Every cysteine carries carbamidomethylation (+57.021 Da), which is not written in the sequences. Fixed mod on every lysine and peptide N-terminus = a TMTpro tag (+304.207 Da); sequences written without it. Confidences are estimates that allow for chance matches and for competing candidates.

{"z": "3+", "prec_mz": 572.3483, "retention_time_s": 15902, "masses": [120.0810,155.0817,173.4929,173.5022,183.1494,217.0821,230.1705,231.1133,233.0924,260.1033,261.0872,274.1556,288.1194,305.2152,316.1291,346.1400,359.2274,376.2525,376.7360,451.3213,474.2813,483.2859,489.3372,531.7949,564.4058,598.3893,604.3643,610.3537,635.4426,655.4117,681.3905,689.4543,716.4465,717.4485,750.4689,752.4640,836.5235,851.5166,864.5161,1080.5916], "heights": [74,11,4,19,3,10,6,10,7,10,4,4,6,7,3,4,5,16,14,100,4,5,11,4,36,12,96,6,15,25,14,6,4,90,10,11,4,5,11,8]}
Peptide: AIDLFTDAIK
How sure: 0.99
Modifications: only the fixed ones; Calculated mass: 1714.0162 Da; Mass error: +4.0 ppm; Share of listed intensity explained: 73%; Bonds covered: 9 of 9; Organism: Mus musculus; Measured neutral mass: 1714.023 Da
Fragment assignments: 120.08 -> imm F, 217.08 -> internal TD, 288.12 -> internal TDA, 305.22 -> tag ion, 376.25 -> b1, 451.32 -> y1, 489.34 -> b2, 564.41 -> y2, 604.36 -> b3, 635.44 -> y3, 689.45 -> a4, 717.45 -> b4, 750.47 -> y4, 836.52 -> a5, 851.52 -> y5, 864.52 -> b5, 1080.59 -> b7

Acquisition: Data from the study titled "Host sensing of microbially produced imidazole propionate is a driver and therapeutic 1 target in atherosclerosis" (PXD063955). The sample under study is from Mus musculus. Digest: trypsin. Spectra were acquired by HCD fragmentation; the instrument was Orbitrap Fusion.